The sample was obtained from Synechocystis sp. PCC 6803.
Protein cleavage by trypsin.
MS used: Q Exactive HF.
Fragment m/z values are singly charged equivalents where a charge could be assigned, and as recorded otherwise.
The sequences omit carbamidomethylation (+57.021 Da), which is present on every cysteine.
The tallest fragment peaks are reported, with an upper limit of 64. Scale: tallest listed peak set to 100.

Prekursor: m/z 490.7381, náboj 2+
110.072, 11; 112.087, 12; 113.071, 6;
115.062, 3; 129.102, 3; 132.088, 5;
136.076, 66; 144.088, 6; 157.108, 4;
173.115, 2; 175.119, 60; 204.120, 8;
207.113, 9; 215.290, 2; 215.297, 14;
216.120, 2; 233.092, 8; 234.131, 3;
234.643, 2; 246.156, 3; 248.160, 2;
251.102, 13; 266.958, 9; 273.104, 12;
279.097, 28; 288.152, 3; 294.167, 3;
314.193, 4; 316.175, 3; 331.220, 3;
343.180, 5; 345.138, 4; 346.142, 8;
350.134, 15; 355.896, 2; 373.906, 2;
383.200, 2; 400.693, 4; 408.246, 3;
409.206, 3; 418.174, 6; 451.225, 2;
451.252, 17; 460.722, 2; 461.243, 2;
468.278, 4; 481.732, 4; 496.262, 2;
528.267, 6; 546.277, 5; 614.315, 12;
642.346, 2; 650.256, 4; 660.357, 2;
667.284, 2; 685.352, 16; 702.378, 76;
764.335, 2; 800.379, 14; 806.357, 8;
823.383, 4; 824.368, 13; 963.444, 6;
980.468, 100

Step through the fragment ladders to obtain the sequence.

From precursor m/z 490.7381 and charge 2+, the neutral mass comes to 979.462 Da.

y series (read from the C-terminus; start 19.018, water plus a proton):
y1 175.119: +156.101 = R
y2 331.220: +156.101 = R
y3 468.278: +137.058 = H
y5 702.378: +234.100 = perhaps A + Y, or F + S, or H + P (order unknown)
MH+ - last y ion: 278.09 = perhaps D + Y, or F + M, or M + M(+15.99) (order unknown)

b series read N-terminus first; origin at a proton (1.007):
b2 279.097: +278.090 = perhaps D + Y, or F + M, or M + M(+15.99) (order unknown)
b3 350.134: +71.037 = A
b5 650.256: +300.122 = perhaps H + Y, or N + W (order unknown)
b6 806.357: +156.101 = R
The gap from the last b ion to the whole peptide (MH+, less water) is 156.10, which corresponds to R

Joining the ladders at b 350.134 and y 468.278: 163.06 = Y

Result: <gap 278.090>AYHRR, incomplete where a mass is shown.

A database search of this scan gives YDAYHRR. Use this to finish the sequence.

YD accounts for the 278.090 gap (calc. 278.090).
The peptide's calculated mass is 979.462 Da.

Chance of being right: 99%
Assigned peaks:
110.072 → immonium H
112.087 → immonium R-NH3
136.076 → immonium Y
157.108 → y1-H2O
175.119 → y1
251.102 → a2
279.097 → b2
294.167 → internal-HR
314.193 → y2-NH3
316.175 → y4^2
331.220 → y2
343.180 → y5-NH3^2
350.134 → b3
400.693 → y6-NH3^2
409.206 → y6^2
451.252 → y3-NH3
468.278 → y3
481.732 → parent-H2O^2
528.267 → internal-AYHR
614.315 → y4-NH3
650.256 → b5
685.352 → y5-NH3
702.378 → y5
800.379 → y6-NH3
806.357 → b6
980.468 → parent